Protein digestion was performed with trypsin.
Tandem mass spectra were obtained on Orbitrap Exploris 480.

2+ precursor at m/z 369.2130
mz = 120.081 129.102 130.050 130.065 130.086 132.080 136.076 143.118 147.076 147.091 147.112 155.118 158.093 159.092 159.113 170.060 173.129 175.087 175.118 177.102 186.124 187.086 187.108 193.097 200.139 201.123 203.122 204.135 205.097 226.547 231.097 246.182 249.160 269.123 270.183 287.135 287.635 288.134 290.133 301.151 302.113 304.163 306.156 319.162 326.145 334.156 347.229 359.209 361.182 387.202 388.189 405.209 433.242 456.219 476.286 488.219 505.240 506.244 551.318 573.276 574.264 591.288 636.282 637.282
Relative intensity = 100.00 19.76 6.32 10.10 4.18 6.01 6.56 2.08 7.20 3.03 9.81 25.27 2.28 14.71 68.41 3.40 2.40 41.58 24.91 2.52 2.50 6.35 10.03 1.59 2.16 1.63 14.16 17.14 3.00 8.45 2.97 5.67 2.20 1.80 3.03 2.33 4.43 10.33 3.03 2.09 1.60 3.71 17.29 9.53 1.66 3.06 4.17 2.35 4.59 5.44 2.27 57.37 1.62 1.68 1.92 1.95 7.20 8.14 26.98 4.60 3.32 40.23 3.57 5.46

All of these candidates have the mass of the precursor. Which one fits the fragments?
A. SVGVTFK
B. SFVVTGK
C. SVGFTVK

C, peptide SVGFTVK.

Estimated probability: 90%
Ions assigned:
* 120.081 = imm. F
* 129.102 = y1-H2O
* 130.086 = y1-NH3
* 147.112 = y1
* 159.113 = a2
* 187.108 = b2
* 246.182 = y2
* 304.163 = int. VGF
* 347.229 = y3
* 476.286 = y4-H2O
* 551.318 = y5